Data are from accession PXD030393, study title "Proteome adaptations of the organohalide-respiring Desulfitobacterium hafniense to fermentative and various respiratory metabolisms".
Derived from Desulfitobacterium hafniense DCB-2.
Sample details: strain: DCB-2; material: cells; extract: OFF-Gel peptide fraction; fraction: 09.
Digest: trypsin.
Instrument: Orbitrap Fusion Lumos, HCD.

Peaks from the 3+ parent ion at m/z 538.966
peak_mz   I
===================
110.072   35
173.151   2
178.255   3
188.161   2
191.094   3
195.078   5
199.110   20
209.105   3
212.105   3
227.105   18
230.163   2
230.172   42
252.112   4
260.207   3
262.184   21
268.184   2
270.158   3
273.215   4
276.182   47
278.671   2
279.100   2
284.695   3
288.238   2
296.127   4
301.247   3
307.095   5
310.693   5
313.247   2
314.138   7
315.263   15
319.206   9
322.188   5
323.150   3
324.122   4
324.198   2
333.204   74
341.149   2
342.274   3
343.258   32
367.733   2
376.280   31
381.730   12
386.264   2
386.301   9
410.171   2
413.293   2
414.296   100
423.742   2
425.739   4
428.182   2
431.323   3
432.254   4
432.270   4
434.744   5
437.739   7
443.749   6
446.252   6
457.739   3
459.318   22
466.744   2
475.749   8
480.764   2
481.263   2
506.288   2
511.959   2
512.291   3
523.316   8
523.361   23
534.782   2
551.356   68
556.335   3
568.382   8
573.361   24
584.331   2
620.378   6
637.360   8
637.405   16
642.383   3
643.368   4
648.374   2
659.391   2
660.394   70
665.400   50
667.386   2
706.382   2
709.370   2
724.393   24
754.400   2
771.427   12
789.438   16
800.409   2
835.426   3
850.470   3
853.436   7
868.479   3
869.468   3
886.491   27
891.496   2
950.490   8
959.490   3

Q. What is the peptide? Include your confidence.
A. (tmt)-IAHNPESNM(ox)K(tmt) (prob. 0.99)

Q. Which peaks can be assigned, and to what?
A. 414.296 (b2+), 333.204 (b4++), 660.394 (y4-CH4SO+), 551.356 (b3+), 665.400 (b4+), 276.182 (b3++), 230.172 (tag ion), 110.072 (immonium H), 343.258 (b1+), 376.280 (y1+), 886.491 (y6-CH4SO+), 573.361 (y3-CH4SO+), 724.393 (y4+), 523.361 (a3+), 459.318 (y2-CH4SO+), 199.110 (int PE-CO), 227.105 (int PE), 637.405 (a4+), 789.438 (y5-CH4SO+), 315.263 (a1+), 381.730 (b5++), 386.301 (a2+), 637.360 (y3+), 950.490 (y6+), 475.749 (y6++), 523.316 (y2+), 437.739 (b6-NH3++), 853.436 (y5+), 314.138 (int PES), 446.252 (b6++), 443.749 (y6-CH4SO++), 252.112 (int HN), 296.127 (int PES-H2O), 212.105 (int NP), 323.150 (int AHN), 835.426 (y5-H2O+), 209.105 (int AH), 324.198 (b4-H2O++), 341.149 (int NPE), 481.263 (b7-H2O++ isotope), 706.382 (y4-H2O+), 480.764 (b7-H2O++), 648.374 (b4-NH3+), 428.182 (int NPES), 466.744 (y6-H2O++), 506.288 (y2-NH3+), 891.496 (b6+)

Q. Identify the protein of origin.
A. 5-methylthioadenosine/S-adenosylhomocysteine deaminase (mtaD, B8FRL9), residues 268 to 277.

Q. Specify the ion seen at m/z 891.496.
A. The ion b6+ accounts for m/z 891.496: the first 6 residues (IAHNPE), charge 1+.

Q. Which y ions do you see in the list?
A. y1, y2, y3, y4, y5 and y6.